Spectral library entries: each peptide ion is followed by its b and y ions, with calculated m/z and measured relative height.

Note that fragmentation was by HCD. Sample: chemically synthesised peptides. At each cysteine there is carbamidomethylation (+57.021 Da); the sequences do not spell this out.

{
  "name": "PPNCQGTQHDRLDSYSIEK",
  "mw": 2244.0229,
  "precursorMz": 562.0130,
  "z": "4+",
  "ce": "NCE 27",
  "moz": [147.113, 276.155, 454.893, 476.271, 507.228, 531.262, 536.239, 555.793, 597.245, 613.307, 619.604, 654.266, 681.836, 684.313, 700.313, 716.664, 726.367, 745.865, 755.314, 760.339, 796.389, 824.900, 885.387, 928.903, 968.945, 985.445],
  "rel": [42, 7, 11, 12, 39, 7, 9, 9, 6, 27, 33, 9, 58, 9, 12, 100, 20, 30, 8, 6, 11, 20, 7, 42, 10, 11],
  "label": ["y1", "y2", "y11 3+", "y4", "b13 3+", "y13 3+", "b14 3+", "y9 2+", "b5", "y10 2+", "b16 3+", "b6", "y11 2+", "y17 3+", "b18 3+", "y18 3+", "y6", "y12 2+", "b7", "b13 2+", "y13 2+", "y14 2+", "b15 2+", "b16 2+", "y16 2+", "b17 2+"]
}

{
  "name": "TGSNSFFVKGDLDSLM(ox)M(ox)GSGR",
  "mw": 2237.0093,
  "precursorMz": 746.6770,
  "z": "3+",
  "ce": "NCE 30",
  "moz": [159.076, 175.119, 232.140, 246.108, 319.172, 335.636, 376.194, 392.178, 435.694, 447.183, 493.208, 523.229, 607.263, 670.265, 699.821, 749.355, 783.349, 822.890, 870.381, 896.424, 939.940, 985.408, 1040.477, 1068.988, 1270.540, 1398.635],
  "rel": [91, 32, 18, 37, 14, 50, 70, 15, 11, 17, 10, 74, 10, 100, 51, 29, 20, 44, 43, 48, 42, 32, 26, 19, 41, 13],
  "label": ["b2", "y1", "y2", "b3", "y3", "y6 2+", "y4", "y7 2+", "y8 2+", "b5", "y9 2+", "y5", "y11 2+", "y6", "y13 2+", "y14 2+", "y7", "y15 2+", "y8", "y16 2+", "y17 2+", "y9", "y19 2+", "y20 2+", "y12", "y13"]
}

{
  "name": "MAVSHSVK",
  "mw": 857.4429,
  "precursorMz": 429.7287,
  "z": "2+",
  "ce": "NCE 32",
  "moz": [147.113, 203.085, 246.181, 279.156, 302.153, 328.690, 333.213, 364.208, 470.272, 557.304, 656.373, 712.345, 727.410],
  "rel": [21, 68, 4, 5, 9, 15, 23, 15, 19, 87, 73, 3, 100],
  "label": ["y1", "b2", "y2", "y5 2+", "b3", "y6 2+", "y3", "y7 2+", "y4", "y5", "y6", "b7", "y7"]
}

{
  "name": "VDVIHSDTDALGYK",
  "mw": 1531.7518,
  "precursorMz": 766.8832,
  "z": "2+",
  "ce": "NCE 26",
  "moz": [147.113, 215.103, 310.176, 314.171, 367.198, 427.255, 480.282, 491.727, 527.246, 551.319, 553.759, 564.314, 583.788, 610.301, 612.299, 651.346, 659.836, 666.346, 717.349, 767.393, 867.421, 882.420, 969.452, 982.448, 1053.485, 1106.511, 1166.569, 1219.595, 1223.590, 1318.664, 1386.654],
  "rel": [4, 3, 3, 20, 6, 3, 2, 1, 1, 6, 31, 9, 1, 12, 1, 3, 14, 1, 6, 100, 1, 5, 22, 3, 3, 23, 3, 3, 3, 1, 1],
  "label": ["y1", "b2", "y2", "b3", "y3", "b4", "y4", "b9 2+", "b10 2+", "y5", "y10 2+", "b5", "b11 2+", "y11 2+", "b12 2+", "b6", "y12 2+", "y6", "y13 2+", "y7", "b8", "y8", "y9", "b9", "b10", "y10", "b11", "y11", "b12", "y12", "b13"]
}

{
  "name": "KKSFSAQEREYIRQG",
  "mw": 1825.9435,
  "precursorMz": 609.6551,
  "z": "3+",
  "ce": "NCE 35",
  "moz": [129.102, 204.098, 257.197, 344.229, 360.199, 461.249, 473.283, 525.770, 625.318, 636.346, 668.834, 734.383, 742.368, 765.389, 785.884, 849.932],
  "rel": [39, 1, 4, 1, 2, 4, 2, 1, 3, 3, 9, 1, 12, 1, 100, 44],
  "label": ["b2 2+", "y2", "b2", "b3", "y3", "y7 2+", "y4", "y8 2+", "y10 2+", "y5", "y11 2+", "b12 2+", "y12 2+", "y6", "y13 2+", "y14 2+"]
}